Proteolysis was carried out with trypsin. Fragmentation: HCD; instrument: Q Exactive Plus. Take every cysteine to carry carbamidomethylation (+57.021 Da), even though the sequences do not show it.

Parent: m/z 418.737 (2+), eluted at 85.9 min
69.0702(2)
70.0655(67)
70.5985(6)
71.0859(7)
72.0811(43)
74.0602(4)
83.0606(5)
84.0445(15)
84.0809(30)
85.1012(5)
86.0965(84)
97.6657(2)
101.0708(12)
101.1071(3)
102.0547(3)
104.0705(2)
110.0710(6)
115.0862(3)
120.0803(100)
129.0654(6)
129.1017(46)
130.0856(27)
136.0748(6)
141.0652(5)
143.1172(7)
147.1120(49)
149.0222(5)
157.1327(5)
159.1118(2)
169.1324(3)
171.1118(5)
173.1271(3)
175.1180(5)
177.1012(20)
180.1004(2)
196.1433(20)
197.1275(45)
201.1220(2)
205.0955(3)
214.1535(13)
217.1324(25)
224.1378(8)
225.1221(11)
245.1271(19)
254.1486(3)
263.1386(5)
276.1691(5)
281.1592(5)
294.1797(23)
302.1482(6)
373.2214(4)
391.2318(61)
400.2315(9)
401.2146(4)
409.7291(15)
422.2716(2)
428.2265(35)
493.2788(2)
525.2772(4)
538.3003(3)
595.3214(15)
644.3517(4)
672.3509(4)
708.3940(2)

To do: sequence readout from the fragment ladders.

The precursor's neutral mass is 835.459 Da, given m/z 418.737 and charge 2+.

y ladder from the C-terminus, baseline water + proton = 19.018:
y1 147.1120: +128.0942 = K
y2 294.1797: +147.0677 = F
y3 391.2318: +97.0521 = P
y4 538.3003: +147.0685 = F
y5 595.3214: +57.0211 = G
MH+ - last y ion: 241.15 = tentatively L/I + Q, order unknown

Combined: [241.15 Da]GFPFK. These steps give only the mass of each gap.

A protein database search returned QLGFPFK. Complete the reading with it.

241.15 = QL (calculated 241.143)
Calculated mass 835.459 Da; observed 835.459 Da.

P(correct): 0.99
Assignments: 120.08 (imm(F)), 86.10 (imm(L/I)), 70.07 (imm(P)), 391.23 (y(3)), 147.11 (y(1)), 129.10 (y(1)-H2O), 428.23 (b(4)-H2O), 84.08 (imm(K-NH3)), 130.09 (y(1)-NH3), 217.13 (int FP-CO), 294.18 (y(2)), 177.10 (int GF-CO), 245.13 (int FP), 84.04 (imm(Q-NH3)), 595.32 (y(5)), 409.73 (prec-H2O^2), 214.15 (a(2)), 101.07 (a(1)), 225.12 (b(2)-NH3), 224.14 (b(2)-H2O), 143.12 (int LG-CO), 302.15 (int GFP), 171.11 (int LG), 276.17 (y(2)-H2O), 281.16 (b(3)-H2O), 373.22 (y(3)-H2O), 525.28 (b(5)-H2O), 672.35 (b(6)-H2O), 205.10 (int GF), 101.11 (imm(K)), 538.30 (y(4))